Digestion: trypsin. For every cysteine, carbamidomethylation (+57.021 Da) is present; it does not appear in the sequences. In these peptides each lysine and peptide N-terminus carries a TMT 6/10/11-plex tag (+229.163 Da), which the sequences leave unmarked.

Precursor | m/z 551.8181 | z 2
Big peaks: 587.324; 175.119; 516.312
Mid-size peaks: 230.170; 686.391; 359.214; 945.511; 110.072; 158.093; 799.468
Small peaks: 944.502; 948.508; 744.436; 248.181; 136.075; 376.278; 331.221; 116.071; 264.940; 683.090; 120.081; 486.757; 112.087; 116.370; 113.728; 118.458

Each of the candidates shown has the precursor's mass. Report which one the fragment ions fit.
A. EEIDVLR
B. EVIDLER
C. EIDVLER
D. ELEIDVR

C

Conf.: 95%
Interpreted peaks:
Imm-R-NH3: 112.087
y1-NH3: 158.093
y1: 175.119
whole tag: 230.170
a1: 331.221
b1: 359.214
y4: 516.312
b3: 587.324
b4: 686.391
y6: 744.436
b5: 799.468